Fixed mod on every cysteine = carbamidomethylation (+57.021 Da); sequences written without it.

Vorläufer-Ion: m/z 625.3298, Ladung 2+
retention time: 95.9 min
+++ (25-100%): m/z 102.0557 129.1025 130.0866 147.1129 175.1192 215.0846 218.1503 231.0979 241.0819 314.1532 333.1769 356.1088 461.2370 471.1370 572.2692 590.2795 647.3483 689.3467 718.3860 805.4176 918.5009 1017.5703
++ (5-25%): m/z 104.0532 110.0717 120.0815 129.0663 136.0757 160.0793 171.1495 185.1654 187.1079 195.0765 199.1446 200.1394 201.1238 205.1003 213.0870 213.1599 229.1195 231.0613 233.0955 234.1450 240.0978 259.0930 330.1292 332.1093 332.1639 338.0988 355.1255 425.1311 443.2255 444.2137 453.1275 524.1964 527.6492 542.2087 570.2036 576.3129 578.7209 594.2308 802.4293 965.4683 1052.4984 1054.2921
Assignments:
175.12  y1 +R
576.31  y5
647.35  y6 +A
718.39  y7 +A
805.42  y8 +S
918.50  y9 +L
1017.57  y10 +V
233.10  b2 +MT
332.16  b3 +V
215.08  b2-18
314.15  b3-18
205.10  a2
104.05  imm M
Interpretation: MTVLSAAQSVSR
P(correct): 99%
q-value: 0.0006
Source protein: Zinc finger protein 40 (HIVEP1, A0A8V0Y7E4)
Location: 2274-2285
Protein's organism: Gallus gallus
Observed mass: 1248.645 Da
Order taken from the database: M1-T2, Q8-S11

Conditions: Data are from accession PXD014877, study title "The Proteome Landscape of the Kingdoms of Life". Experimental condition: organism: Gallus gallus; fraction: high-pH fraction 7. Protein digestion was performed with trypsin. The instrument in this experiment was Q Exactive; ions were fragmented by HCD.